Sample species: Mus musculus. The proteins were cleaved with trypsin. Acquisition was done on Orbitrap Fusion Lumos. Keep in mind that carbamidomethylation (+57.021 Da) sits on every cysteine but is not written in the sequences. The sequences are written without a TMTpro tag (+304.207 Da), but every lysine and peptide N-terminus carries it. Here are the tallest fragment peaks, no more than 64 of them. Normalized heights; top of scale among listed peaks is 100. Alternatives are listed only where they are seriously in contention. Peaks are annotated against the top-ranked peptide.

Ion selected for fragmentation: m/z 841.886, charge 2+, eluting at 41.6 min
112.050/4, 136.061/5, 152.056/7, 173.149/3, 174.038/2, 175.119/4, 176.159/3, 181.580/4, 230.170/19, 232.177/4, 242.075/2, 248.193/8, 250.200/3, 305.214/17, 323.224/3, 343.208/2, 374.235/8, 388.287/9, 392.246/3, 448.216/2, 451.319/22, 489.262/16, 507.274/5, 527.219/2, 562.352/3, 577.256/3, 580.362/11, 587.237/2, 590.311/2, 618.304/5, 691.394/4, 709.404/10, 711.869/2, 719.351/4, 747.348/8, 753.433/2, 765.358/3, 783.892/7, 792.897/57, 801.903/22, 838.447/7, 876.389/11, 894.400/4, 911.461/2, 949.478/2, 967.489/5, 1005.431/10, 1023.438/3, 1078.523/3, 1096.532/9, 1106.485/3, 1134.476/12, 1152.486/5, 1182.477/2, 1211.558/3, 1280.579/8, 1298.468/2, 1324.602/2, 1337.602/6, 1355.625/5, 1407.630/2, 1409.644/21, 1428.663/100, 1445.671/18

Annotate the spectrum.
451.32 y(1) +K, 580.36 y(2) +E, 709.40 y(3) +E, 838.45 y(4) +E, 967.49 y(5) +E, 1096.53 y(6) +E, 1211.56 y(7) +D, 587.24 b(2) +S(+79.97)D, 562.35 y(2)-H2O, 691.39 y(3)-H2O, 949.48 y(5)-H2O, 1078.52 y(6)-H2O, 489.26 b(2)-H3PO4, 618.30 b(3)-H3PO4, 747.35 b(4)-H3PO4, 876.39 b(5)-H3PO4, 1005.43 b(6)-H3PO4, 1134.48 b(7)-H3PO4, 792.90 precursor-H3PO4(2+), 305.21 cleaved tag

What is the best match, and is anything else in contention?
S(+79.97)DEEEEEK
Confidence: 99%

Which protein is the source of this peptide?
Heat shock protein HSP 90-alpha (Hsp90aa1, P07901), residues 263 to 270; it is shared, with other genes numbering 1.

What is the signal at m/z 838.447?
For m/z 838.447, the assignment is y(4): the last 4 residues (EEEK), charge 1+.

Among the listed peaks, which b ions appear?
b2.